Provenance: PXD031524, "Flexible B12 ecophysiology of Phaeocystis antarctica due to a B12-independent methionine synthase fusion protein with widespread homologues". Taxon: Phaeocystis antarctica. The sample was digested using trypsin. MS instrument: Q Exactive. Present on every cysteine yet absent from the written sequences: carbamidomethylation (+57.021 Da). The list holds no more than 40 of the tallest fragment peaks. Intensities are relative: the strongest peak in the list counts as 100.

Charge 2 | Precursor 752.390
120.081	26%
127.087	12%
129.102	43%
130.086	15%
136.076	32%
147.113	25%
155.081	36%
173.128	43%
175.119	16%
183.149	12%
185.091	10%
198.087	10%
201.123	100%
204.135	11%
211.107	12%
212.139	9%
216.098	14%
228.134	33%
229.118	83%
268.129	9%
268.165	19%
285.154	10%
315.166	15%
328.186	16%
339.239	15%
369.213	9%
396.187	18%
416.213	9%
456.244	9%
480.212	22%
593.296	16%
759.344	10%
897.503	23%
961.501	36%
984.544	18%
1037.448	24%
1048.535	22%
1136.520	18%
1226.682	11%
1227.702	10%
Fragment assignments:
y1-18 129.102
y1-17 130.086
y1 147.113
int SP 185.091
int QS-18 198.087
a2 201.123
y2 204.135
b2-18 211.107
int QS 216.098
int VQ 228.134
b2 229.118
y3-18 315.166
b3 328.186
int PSAI 369.213
y4-64 416.213
b4 456.244
y4 480.212
y5 593.296
y9-64 897.503
y9 961.501
y10 1048.535
Proposed peptide: DIVQSPSAIIM[Oxidation]EGK [0.99]
Mods: oxidation on M11; Chemical formula: C64H110N16O23S; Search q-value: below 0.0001; Source protein: Uncharacterized protein (PANT1444_LOCUS5053, A0A7S0E908); Residues: 153-166; Residues the ladder does not order: D1-I2, P6-I9, M11-E12